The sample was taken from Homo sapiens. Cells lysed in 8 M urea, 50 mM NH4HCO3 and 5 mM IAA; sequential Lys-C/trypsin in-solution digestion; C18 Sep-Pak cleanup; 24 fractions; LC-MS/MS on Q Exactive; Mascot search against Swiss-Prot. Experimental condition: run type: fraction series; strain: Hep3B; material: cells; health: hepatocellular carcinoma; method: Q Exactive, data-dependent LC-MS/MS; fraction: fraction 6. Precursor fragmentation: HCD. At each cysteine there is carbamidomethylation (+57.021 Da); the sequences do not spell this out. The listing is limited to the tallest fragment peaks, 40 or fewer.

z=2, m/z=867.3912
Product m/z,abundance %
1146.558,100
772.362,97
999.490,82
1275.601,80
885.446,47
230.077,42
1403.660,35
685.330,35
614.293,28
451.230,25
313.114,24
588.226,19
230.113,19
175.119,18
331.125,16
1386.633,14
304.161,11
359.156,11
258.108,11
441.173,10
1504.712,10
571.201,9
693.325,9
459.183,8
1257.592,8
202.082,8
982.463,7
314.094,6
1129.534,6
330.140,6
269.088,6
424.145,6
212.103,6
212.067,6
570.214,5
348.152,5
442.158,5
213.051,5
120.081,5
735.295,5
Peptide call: NDTQEFNLSAYFER (99%)
Mods: none
Bond coverage: 12 of 13
From protein: Dual specificity protein phosphatase 3 (DUSP3, P51452)
Taxon: Homo sapiens
Ions assigned: 120.081 imm(F), 175.119 y1, 202.082 a2, 212.067 b2-H2O, 212.103 internal TQ-H2O, 213.051 b2-NH3, 230.077 b2, 230.113 internal TQ, 258.108 internal QE, 304.161 y2, 313.114 b3-H2O, 331.125 b3, 359.156 internal TQE, 441.173 b4-H2O, 442.158 b4-NH3, 451.230 y3, 459.183 b4, 570.214 b5-H2O, 571.201 b5-NH3, 588.226 b5, 614.293 y4, 685.330 y5, 693.325 y11-H2O^2, 735.295 b6, 772.362 y6, 885.446 y7, 982.463 y8-NH3, 999.490 y8, 1129.534 y9-NH3, 1146.558 y9, 1257.592 y10-H2O, 1275.601 y10, 1386.633 y11-NH3, 1403.660 y11, 1504.712 y12